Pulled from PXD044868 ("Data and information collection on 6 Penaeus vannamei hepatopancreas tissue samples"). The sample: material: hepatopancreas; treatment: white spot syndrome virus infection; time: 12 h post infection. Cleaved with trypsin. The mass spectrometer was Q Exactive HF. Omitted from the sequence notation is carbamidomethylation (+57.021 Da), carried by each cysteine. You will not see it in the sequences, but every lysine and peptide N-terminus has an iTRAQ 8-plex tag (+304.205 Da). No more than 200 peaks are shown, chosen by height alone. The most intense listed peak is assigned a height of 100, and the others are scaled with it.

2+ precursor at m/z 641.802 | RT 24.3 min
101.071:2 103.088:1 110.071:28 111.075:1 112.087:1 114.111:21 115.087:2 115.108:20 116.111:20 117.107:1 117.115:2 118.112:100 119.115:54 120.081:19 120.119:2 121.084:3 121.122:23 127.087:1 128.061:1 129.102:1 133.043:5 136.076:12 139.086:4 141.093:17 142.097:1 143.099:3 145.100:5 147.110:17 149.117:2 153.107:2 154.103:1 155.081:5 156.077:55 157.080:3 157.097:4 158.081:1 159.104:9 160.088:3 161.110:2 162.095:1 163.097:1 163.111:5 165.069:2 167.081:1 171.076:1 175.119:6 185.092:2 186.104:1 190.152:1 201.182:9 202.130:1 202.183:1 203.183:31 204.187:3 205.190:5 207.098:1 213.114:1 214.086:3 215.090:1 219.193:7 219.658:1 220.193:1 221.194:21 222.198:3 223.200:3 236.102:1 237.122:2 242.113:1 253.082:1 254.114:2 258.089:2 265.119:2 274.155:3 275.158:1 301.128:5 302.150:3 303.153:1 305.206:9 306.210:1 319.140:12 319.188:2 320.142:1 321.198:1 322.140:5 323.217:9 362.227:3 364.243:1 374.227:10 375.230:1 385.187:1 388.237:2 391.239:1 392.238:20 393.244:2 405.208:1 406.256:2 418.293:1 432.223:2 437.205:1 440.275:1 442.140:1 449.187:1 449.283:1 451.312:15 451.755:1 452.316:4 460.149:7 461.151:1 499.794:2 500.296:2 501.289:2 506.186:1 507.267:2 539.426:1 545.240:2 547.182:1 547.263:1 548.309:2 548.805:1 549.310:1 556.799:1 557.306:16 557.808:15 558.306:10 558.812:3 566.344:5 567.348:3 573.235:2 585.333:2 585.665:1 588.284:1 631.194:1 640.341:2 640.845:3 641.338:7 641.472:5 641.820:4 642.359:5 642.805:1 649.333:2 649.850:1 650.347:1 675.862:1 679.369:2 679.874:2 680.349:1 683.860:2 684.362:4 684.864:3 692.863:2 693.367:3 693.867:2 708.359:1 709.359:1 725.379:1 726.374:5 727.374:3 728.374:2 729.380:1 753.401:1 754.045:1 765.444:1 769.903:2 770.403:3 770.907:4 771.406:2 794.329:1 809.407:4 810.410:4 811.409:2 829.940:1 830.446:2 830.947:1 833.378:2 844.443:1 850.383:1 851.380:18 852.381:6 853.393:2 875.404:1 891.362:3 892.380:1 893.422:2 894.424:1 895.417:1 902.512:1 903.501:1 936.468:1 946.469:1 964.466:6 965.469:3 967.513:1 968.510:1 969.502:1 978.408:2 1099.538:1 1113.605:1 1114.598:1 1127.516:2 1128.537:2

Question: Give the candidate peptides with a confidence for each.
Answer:
- SPCSDIYH (95%)

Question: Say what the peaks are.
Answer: tag reporter = 118.112 | y1 = 156.077 | tag reporter = 119.115 | H immonium = 110.071 | tag reporter = 121.122 | tag reporter = 114.111 | tag reporter = 116.111 | b1 = 392.238 | tag reporter = 115.108 | b5 = 851.380 | y2 = 319.140 | Y immonium = 136.076 | int PCSD = 460.149 | b5 iso1 = 852.381 | b6 = 964.466 | y2-H2O = 301.128 | C(cam) immonium = 133.043 | b6 iso1 = 965.469 | y1 iso1 = 157.080 | y7 = 891.362 | b7 = 1127.516 | b1 iso1 = 393.244 | tag reporter = 120.119 | tag reporter = 117.115 | b5-H2O = 833.378 | b3 = 649.333 | y3 = 432.223 | y4-H2O^2 = 265.119 | a6 = 936.468 | a7 = 1099.538 | a1 = 364.243 | y2 iso1 = 320.142 | H immonium iso1 = 111.075 | int PCSD iso1 = 461.151 | tag reporter = 117.107 | b6-H2O = 946.469

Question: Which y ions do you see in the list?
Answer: y1, y2, y3 and y7.

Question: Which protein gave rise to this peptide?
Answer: Carboxypeptidase A2-like (C7M84_015306, A0A423U9K3), residues 295 to 302.